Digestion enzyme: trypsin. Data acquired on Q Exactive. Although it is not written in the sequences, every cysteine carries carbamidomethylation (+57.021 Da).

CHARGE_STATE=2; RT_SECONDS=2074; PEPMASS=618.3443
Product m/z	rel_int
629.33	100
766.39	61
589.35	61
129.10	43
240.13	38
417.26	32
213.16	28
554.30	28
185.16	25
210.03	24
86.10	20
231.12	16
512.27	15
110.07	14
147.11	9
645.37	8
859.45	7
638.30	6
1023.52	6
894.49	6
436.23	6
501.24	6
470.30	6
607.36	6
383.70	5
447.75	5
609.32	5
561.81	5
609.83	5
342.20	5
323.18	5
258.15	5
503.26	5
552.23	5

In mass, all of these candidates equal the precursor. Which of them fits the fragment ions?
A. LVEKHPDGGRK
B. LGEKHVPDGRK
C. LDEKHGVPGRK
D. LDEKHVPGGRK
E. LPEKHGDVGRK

Answer: A

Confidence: 0.99
Labelled peaks: y6 at 629.33 | y7 at 766.39 | b5-H2O at 589.35 | y1-H2O at 129.10 | int EK-H2O at 240.13 | y4 at 417.26 | b2 at 213.16 | a2 at 185.16 | imm(L/I) at 86.10 | y9^2 at 512.27 | imm(H) at 110.07 | y1 at 147.11 | y9 at 1023.52 | y8 at 894.49 | b4 at 470.30 | b5 at 607.36 | y7^2 at 383.70 | y8^2 at 447.75 | y10^2 at 561.81 | parent-NH3^2 at 609.83 | b3 at 342.20 | int EK at 258.15 | y9-H2O^2 at 503.26